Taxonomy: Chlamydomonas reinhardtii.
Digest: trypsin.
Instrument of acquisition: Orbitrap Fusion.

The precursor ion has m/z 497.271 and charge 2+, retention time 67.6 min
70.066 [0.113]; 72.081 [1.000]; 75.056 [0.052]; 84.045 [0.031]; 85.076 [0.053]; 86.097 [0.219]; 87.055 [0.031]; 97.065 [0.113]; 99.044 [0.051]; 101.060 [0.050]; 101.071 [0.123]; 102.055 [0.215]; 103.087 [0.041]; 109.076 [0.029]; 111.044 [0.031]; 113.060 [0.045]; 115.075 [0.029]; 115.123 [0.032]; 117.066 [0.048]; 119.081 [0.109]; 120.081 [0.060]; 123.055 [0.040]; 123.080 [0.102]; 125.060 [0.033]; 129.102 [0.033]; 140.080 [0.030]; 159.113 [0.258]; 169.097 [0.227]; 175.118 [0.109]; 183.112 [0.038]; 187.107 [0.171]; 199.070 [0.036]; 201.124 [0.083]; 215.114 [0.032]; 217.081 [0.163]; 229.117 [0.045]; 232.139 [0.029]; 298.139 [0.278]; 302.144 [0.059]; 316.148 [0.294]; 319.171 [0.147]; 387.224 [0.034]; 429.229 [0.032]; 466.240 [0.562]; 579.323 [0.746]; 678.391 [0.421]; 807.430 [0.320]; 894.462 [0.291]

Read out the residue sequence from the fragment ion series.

Precursor m/z 497.271, charge 2+, neutral mass 992.527 Da.

From a start of water plus a proton (19.018), the y ions read from the C-terminal end:
y1 175.118: +156.100 = R
y2 232.139: +57.021 = G
y3 319.171: +87.032 = S
y4 466.240: +147.069 = F
y5 579.323: +113.083 = L/I
y6 678.391: +99.068 = V
y7 807.430: +129.039 = E
y8 894.462: +87.032 = S
Interval from the last y ion to the full peptide (MH+): 99.07 = V

b ions, from the N-terminus, starting at a proton (1.007):
b2 187.107: +186.100 = tentatively S + V, order unknown
b3 316.148: +129.041 = E

This spectrum was matched to VSEVLFSGR, which has a computed mass of 992.529 Da. The masses do not tell L from I, so that choice is not read from the ladders.

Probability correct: 99%
Labelled peaks: 72.081 is V immonium, 579.323 is y5, 466.240 is y4, 678.391 is y6, 807.430 is y7, 316.148 is b3, 894.462 is y8, 298.139 is b3-H2O, 159.113 is a2, 169.097 is b2-H2O, 86.097 is L/I immonium, 102.055 is E immonium, 187.107 is b2, 217.081 is int SE, 319.171 is y3, 175.118 is y1, 201.124 is int EV-CO, 120.081 is F immonium, 302.144 is y3-NH3, 229.117 is int EV, 199.070 is int SE-H2O, 215.114 is y2-NH3, 429.229 is int SEVL, 84.045 is E-H2O immonium, 232.139 is y2